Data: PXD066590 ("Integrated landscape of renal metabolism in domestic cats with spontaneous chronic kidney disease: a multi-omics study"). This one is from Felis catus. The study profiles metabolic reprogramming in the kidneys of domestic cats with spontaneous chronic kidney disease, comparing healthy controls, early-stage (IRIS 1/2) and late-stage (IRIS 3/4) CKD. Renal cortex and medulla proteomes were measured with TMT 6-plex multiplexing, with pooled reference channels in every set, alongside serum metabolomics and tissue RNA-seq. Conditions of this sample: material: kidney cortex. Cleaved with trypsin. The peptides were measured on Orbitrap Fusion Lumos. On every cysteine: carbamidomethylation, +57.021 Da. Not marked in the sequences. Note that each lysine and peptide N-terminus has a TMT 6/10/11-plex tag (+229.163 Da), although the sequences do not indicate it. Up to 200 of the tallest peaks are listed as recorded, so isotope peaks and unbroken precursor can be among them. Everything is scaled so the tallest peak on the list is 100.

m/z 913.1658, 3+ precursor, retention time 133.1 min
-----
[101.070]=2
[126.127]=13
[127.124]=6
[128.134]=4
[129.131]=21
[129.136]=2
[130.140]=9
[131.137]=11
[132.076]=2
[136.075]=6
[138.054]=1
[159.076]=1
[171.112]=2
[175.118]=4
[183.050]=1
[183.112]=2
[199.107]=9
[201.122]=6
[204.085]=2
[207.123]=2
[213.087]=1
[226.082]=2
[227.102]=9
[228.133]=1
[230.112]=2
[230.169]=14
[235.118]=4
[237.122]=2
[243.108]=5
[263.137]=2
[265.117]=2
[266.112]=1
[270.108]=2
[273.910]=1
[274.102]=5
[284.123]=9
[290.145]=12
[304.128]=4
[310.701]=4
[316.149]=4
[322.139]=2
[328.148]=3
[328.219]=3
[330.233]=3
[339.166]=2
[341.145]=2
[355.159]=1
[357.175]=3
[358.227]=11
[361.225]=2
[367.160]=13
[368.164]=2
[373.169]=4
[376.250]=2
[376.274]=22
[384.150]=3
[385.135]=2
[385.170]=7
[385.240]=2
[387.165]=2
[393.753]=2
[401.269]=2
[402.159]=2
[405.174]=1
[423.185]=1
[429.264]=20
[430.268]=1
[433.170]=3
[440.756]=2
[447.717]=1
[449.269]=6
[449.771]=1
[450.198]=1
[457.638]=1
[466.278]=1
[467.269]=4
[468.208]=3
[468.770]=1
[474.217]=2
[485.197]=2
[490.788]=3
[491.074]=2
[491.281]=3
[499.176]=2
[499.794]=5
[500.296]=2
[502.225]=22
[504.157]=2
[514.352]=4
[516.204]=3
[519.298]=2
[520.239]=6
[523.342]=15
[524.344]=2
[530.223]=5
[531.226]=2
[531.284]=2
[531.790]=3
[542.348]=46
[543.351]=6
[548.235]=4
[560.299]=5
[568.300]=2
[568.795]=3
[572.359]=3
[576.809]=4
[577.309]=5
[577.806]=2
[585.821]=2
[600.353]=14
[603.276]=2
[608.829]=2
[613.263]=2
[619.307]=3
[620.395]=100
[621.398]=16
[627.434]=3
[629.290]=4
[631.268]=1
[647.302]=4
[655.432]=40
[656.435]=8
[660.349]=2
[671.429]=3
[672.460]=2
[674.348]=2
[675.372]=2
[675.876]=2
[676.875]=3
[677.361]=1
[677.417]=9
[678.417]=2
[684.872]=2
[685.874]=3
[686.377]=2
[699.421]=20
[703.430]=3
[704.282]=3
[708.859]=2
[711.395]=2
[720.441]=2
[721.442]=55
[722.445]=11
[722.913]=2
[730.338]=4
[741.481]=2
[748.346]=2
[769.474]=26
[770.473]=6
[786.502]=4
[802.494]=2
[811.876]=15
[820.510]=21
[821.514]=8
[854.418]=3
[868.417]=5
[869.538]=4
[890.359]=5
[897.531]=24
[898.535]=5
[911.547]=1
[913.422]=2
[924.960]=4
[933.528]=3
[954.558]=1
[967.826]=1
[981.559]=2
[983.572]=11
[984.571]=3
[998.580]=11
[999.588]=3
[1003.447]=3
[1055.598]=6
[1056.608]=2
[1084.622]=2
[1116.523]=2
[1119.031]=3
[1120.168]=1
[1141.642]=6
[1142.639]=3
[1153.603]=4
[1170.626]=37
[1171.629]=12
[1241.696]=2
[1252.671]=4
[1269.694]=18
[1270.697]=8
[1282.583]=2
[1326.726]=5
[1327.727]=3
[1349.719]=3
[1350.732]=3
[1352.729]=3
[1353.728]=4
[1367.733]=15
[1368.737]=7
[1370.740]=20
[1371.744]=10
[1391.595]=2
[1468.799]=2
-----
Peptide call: QALLNQTGDVTPEGTYVTPFK, probability 99%
Mods: only the fixed ones
Monoisotopic mass: 2736.4740 Da
Precursor error: +0.6 ppm
Intensity explained: 71%
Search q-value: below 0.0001
Protein: Acyl-coenzyme A oxidase (ACOX3, A0ABI7Z2U2)
Taxon: Felis catus
Residues the ladder does not order: P12-E13
Marked peaks:
* 101.070 = immonium Q
* 126.127 = reporter ion
* 127.124 = reporter ion
* 128.134 = reporter ion
* 129.131 = reporter ion
* 129.136 = reporter ion
* 130.140 = reporter ion
* 131.137 = reporter ion
* 136.075 = immonium Y
* 159.076 = internal-TG
* 171.112 = internal-TP-CO
* 183.112 = internal-VT-H2O
* 199.107 = internal-TP
* 201.122 = internal-VT
* 227.102 = internal-PE
* 228.133 = internal-LN
* 230.112 = internal-QT
* 230.169 = intact tag
* 237.122 = internal-TY-CO
* 243.108 = internal-NQ
* 263.137 = internal-YV
* 265.117 = internal-TY
* 266.112 = internal-PEG-H2O
* 274.102 = internal-TGD
* 284.123 = internal-PEG
* 304.128 = internal-GTY-H2O
* 310.701 = y3^2
* 316.149 = internal-DVT
* 322.139 = internal-GTY
* 328.148 = internal-TPE
* 330.233 = a1
* 358.227 = b1
* 361.225 = y4^2
* 373.169 = internal-TGDV
* 376.274 = y1
* 385.170 = internal-TPEG
* 401.269 = a2
* 402.159 = internal-QTGD
* 429.264 = b2
* 430.268 = b2 isotope
* 514.352 = a3
* 523.342 = y2
* 524.344 = y2 isotope
* 542.348 = b3
* 543.351 = b3 isotope
* 548.235 = internal-PEGTY
* 620.395 = y3
* 621.398 = y3 isotope
* 627.434 = a4
* 647.302 = internal-PEGTYV
* 655.432 = b4
* 656.435 = b4 isotope
* 675.372 = y10-H2O^2
* 675.876 = y10-H2O^2 isotope
* 703.430 = y4-H2O
* 721.442 = y4
* 722.445 = y4 isotope
* 741.481 = a5
* 769.474 = b5
* 770.473 = b5 isotope
* 802.494 = y5-H2O
* 820.510 = y5
* 821.514 = y5 isotope
* 869.538 = a6
* 897.531 = b6
* 898.535 = b6 isotope
* 981.559 = b7-NH3
* 983.572 = y6
* 984.571 = y6 isotope
* 998.580 = b7
* 999.588 = b7 isotope
* 1055.598 = b8
* 1056.608 = b8 isotope
* 1084.622 = y7
* 1141.642 = y8
* 1142.639 = a9
* 1153.603 = b9-NH3
* 1170.626 = b9
* 1171.629 = b9 isotope
* 1241.696 = a10
* 1252.671 = b10-NH3
* 1269.694 = b10
* 1270.697 = b10 isotope
* 1349.719 = y10-H2O
* 1350.732 = y10-H2O isotope
* 1352.729 = b11-H2O
* 1353.728 = b11-NH3
* 1367.733 = y10
* 1368.737 = y10 isotope
* 1370.740 = b11
* 1371.744 = b11 isotope
Probable co-eluting peptide: LQEVPHEGPMCDLLWSDPDDR (3+), giving y1 175.118, y2 290.145, y3 405.174, y4 502.225, b3 600.353, b4 699.421, y6 704.282, y7 890.359, b6 933.528, y8 1003.447, y9 1116.523